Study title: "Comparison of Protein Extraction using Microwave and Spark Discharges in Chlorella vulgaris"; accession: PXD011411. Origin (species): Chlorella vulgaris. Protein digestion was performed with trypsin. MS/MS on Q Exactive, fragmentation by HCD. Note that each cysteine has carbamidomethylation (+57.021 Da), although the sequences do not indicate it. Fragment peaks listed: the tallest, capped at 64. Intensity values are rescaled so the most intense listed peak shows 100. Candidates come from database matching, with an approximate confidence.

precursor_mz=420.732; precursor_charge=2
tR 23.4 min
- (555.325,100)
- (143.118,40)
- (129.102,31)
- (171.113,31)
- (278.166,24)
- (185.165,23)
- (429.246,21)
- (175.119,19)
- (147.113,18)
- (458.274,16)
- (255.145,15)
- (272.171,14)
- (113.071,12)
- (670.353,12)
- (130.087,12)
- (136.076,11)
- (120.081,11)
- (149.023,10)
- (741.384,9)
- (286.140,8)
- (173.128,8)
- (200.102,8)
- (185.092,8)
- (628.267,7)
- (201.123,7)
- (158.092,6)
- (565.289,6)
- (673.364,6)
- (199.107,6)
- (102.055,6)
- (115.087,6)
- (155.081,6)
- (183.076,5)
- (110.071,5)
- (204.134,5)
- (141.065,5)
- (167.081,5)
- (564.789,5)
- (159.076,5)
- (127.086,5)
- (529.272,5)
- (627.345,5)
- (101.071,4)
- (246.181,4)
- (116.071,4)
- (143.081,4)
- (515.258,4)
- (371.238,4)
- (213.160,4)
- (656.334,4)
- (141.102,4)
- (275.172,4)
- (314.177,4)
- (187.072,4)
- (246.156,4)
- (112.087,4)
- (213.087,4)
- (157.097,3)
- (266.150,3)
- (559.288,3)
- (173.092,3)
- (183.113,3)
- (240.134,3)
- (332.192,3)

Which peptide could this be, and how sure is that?
- VADPSVPR 0.99

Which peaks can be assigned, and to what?
112.087 R-NH3 immonium; 143.118 a_2; 157.097 internal PS-CO; 158.092 y_1-NH3; 159.076 internal AD-CO; 167.081 internal PS-H2O; 171.113 b_2; 175.119 y_1; 185.092 internal PS; 187.072 internal AD; 213.087 internal DP; 255.145 y_2-NH3; 272.171 y_2; 278.166 y_5 2+; 286.140 b_3; 371.238 y_3; 458.274 y_4; 555.325 y_5; 670.353 y_6; 741.384 y_7

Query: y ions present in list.
y1, y2, y3, y4, y5, y6 and y7.